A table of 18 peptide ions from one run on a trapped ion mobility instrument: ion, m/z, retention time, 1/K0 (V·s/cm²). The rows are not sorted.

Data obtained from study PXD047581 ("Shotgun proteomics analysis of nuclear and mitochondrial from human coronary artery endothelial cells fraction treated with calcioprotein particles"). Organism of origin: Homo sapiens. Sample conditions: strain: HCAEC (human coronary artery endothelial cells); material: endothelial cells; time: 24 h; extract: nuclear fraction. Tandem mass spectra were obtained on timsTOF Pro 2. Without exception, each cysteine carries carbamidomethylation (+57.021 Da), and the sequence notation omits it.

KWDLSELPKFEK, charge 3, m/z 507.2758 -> 1/K0 0.834, RT 31.5 min
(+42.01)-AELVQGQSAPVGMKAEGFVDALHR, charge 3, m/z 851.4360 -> 1/K0 1.047, RT 42.3 min
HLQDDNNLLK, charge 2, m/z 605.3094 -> 1/K0 0.914, RT 15.5 min
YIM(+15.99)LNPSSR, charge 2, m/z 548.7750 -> 1/K0 0.872, RT 16.5 min
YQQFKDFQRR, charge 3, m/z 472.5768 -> 1/K0 0.749, RT 10.2 min
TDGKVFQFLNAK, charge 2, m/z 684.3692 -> 1/K0 0.975, RT 28.0 min
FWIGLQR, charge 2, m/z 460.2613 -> 1/K0 0.800, RT 33.3 min
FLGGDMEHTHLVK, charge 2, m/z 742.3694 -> 1/K0 1.023, RT 19.2 min
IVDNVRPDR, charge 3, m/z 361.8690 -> 1/K0 0.732, RT 8.8 min
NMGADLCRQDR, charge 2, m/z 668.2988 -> 1/K0 0.944, RT 9.5 min
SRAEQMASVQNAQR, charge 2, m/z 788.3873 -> 1/K0 0.995, RT 8.5 min
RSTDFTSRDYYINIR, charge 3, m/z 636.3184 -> 1/K0 0.885, RT 23.3 min
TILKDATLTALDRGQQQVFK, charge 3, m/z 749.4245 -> 1/K0 0.942, RT 32.5 min
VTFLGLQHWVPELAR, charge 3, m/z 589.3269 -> 1/K0 0.829, RT 46.3 min
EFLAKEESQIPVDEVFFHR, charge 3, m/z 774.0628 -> 1/K0 1.010, RT 40.4 min
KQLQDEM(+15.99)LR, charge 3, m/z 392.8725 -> 1/K0 0.694, RT 8.5 min
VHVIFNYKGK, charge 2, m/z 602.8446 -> 1/K0 0.937, RT 13.3 min
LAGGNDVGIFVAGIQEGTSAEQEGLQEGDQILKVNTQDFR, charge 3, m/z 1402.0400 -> 1/K0 1.230, RT 51.1 min